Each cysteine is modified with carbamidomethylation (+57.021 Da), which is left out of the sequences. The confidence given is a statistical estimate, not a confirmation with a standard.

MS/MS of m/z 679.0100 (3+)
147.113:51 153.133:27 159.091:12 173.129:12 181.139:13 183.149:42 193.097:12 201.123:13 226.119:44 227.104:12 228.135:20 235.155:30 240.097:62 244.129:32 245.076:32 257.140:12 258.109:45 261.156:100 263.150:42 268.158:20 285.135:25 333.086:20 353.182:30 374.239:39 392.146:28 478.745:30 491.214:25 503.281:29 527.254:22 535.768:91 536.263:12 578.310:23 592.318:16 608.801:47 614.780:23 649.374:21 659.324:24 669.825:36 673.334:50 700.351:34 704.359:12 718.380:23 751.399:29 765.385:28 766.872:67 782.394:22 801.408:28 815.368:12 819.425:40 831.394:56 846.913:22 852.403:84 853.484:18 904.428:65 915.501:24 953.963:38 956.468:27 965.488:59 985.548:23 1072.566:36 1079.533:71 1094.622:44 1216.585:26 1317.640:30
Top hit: KVDEFVTHNLSFDEINK, firm, 99%
Molecular formula: C91H139N23O30 | Calculated mass: 2034.0058 Da | Precursor error: +1.2 ppm | Cleavages seen: 14 of 16 | From protein: Alcohol dehydrogenase class-3 (ADH5, P11766) | Observed mass: 2034.008 Da | Order not fixed by the main ion series: F5-V6, F12-D13
Peak annotations: 147.113 y1; 173.129 internal VT-CO; 201.123 internal VT; 228.135 internal NL; 244.129 y2-NH3; 245.076 internal DE; 261.156 y2; 374.239 y3; 392.146 internal DEF; 478.745 b8²⁺; 491.214 internal VDEF; 503.281 y4; 527.254 b9-NH3²⁺; 535.768 b9²⁺; 608.801 y10²⁺; 659.324 y11²⁺; 673.334 prec-NH3³⁺; 700.351 b12-H2O²⁺; 718.380 b6; 765.385 y6; 766.872 b13²⁺; 782.394 y13²⁺; 801.408 b7-H2O; 819.425 b7; 831.394 b14²⁺; 846.913 y14²⁺; 852.403 y7; 904.428 y15²⁺; 953.963 y16²⁺; 965.488 y8; 1079.533 y9; 1216.585 y10; 1317.640 y11

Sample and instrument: Sample organism: Homo sapiens. Conditions of this sample: strain: HCA2-hTert; material: primary fibroblasts; genotype: ATG7 knockout; treatment: heavy SILAC labeling (13C6 Arg, 13C6 Lys); time: 6 days of labeling; medium: SILAC MEM with 15% dialyzed FBS; setting: confluent quiescent culture. Peptide fragmentation: HCD.